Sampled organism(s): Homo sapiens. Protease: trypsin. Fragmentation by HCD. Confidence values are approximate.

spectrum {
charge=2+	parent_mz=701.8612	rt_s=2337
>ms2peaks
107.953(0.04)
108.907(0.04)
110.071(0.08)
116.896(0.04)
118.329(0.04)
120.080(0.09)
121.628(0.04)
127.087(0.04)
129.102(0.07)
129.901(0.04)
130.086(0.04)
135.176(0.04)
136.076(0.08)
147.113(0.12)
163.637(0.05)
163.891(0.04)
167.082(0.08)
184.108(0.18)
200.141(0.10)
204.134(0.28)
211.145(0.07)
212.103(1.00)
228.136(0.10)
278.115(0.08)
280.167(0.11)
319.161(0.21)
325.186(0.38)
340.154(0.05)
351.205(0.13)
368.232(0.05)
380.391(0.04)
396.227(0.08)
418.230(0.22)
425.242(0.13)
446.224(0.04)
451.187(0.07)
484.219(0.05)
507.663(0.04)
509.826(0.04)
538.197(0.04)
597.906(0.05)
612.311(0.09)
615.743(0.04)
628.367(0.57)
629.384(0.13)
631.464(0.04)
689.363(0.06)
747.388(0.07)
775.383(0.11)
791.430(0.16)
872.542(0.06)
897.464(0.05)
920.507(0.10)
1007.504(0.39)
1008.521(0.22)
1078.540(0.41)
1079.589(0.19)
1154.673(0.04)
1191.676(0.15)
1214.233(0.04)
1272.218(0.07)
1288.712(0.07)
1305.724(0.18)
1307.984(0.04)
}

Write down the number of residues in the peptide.
Number of residues: 13.

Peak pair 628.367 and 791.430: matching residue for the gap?
That is a gap of 163.063, so it matches tyrosine (Y) (residue mass 163.063).

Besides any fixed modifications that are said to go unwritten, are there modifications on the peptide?
No modification to report.

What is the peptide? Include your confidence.
PNLASEYPIVDGK, 99%

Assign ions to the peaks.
{"b2": 212.10, "y6": 628.37, "y10": 1078.54, "y9": 1007.50, "b3": 325.19, "y2": 204.13, "y4": 418.23, "y3": 319.16, "a2": 184.11, "y7": 791.43, "PIVD internal": 425.24, "y1": 147.11, "NL-CO internal": 200.14, "NL internal": 228.14, "b4": 396.23, "imm. Y": 136.08, "y1-H2O": 129.10, "PI internal": 211.15, "a4": 368.23, "y1-NH3": 130.09}

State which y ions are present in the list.
y1, y2, y3, y4, y6, y7, y9 and y10.

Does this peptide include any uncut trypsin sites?
It has none.

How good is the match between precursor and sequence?
Calc. m/z 701.8643, error -4.4 ppm.